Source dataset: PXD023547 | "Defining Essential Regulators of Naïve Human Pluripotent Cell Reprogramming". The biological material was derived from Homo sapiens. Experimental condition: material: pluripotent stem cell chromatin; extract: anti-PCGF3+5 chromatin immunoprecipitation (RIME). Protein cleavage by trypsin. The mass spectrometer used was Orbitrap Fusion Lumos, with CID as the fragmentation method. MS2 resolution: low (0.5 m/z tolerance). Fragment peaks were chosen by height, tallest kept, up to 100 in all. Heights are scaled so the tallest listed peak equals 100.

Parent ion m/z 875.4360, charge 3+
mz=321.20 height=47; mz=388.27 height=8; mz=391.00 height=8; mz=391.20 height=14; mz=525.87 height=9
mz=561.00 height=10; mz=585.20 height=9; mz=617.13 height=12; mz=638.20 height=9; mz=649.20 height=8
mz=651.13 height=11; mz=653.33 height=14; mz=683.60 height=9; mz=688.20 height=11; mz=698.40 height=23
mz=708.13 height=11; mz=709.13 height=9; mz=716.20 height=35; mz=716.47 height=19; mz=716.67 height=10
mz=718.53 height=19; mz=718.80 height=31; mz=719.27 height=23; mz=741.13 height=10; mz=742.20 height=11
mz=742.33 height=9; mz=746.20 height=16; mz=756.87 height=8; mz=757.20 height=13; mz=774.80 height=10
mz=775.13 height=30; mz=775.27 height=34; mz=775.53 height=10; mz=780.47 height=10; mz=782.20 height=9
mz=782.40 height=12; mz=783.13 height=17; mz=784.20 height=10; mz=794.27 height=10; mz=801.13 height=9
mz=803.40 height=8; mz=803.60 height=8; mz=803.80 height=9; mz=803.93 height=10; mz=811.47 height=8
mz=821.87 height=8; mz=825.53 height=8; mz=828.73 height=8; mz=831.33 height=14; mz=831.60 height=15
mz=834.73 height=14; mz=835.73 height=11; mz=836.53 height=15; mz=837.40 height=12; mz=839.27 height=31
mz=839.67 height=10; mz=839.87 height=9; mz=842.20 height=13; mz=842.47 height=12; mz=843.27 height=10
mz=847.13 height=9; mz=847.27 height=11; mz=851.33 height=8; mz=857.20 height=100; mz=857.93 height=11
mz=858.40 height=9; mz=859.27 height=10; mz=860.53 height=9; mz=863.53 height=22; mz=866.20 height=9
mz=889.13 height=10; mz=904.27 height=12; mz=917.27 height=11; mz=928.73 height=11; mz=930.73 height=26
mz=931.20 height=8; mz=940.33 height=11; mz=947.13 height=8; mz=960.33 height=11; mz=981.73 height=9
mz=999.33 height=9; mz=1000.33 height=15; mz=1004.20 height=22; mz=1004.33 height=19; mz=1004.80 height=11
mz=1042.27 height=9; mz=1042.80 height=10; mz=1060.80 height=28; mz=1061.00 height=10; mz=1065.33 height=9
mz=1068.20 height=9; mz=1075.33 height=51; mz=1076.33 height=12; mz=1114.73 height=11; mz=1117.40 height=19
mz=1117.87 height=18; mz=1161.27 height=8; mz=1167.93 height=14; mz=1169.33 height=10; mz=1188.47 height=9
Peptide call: [+304.2071]-DYFEEYGK[+100.0160]IDTIEIITDR, probability 0.90
Calculated mass: 2623.2866 Da; Error: -0.2 ppm; Source protein: Heterogeneous nuclear ribonucleoproteins A2/B1 (HNRNPA2B1, P22626); Residues: 130-147; Organism: Homo sapiens; Neutral mass: 2623.286 Da; Order not shown by the fragments: D1-K8, D10-I14, T16-R18
Assigned peaks: 391.20 = y(3)+; 718.80 = b(8)++; 775.27 = b(9)++; 859.27 = b(4)+ or y(7)+; 1061.00 = b(14)++; 1075.33 = y(9)+; 1076.33 = y(9)+ isotope